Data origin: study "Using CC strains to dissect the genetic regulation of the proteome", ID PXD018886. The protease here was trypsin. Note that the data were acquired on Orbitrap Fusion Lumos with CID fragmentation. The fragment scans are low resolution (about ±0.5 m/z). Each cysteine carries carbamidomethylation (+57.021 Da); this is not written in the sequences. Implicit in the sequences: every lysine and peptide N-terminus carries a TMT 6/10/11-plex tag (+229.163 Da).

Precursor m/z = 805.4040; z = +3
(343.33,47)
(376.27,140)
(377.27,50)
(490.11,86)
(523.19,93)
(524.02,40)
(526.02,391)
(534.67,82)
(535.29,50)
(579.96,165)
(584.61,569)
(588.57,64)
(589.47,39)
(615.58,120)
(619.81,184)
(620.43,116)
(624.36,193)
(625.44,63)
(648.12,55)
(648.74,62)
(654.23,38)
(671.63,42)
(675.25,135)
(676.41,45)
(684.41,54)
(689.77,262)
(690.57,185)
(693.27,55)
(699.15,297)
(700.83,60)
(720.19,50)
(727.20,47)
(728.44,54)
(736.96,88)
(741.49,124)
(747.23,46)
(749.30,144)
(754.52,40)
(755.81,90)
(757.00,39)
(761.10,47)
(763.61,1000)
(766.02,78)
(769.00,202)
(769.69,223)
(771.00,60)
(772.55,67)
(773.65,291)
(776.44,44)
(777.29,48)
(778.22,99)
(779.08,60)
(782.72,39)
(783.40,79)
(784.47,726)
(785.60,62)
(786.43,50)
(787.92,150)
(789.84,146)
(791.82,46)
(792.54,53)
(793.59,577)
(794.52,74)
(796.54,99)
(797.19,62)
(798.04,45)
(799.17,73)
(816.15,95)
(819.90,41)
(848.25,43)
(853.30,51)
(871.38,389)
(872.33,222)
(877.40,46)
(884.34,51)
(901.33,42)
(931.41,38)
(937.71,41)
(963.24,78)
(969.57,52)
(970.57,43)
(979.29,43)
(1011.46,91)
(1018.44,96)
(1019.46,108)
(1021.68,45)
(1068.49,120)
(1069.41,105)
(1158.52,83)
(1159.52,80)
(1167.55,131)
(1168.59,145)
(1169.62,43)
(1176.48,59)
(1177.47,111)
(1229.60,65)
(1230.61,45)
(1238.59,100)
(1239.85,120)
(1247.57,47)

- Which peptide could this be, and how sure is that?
    LPDEDPTAVAGTFSCTM(ox)K [0.99]

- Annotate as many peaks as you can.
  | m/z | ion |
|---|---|
| 376.27 | y1 |
| 523.19 | y2 |
| 624.36 | y3 |
| 784.47 | y4 |
| 871.38 | y5 |
| 1018.44 | y6 |
| 1176.48 | y8 |
| 1247.57 | y9 |
| 343.33 | b1 |
| 684.41 | b4 |
| 1068.49 | b8 |
| 1167.55 | b9 |
| 584.61 | b9²⁺ |
| 1238.59 | b10 |
| 619.81 | b10²⁺ |
| 699.15 | b12²⁺ |
| 816.15 | b14²⁺ |
| 1158.52 | y8-H2O |
| 763.61 | b13-H2O²⁺ |
| 377.27 | y1 13C |
| 524.02 | y2 13C |
| 625.44 | y3 13C |
| 785.60 | y4 13C |
| 872.33 | y5 13C |

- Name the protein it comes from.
  Coatomer subunit gamma-2 (Copg2, Q9QXK3), residues 709 to 726.

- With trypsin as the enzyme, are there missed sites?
  No missed cleavages.

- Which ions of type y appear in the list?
  y1, y2, y3, y4, y5, y6, y8 and y9.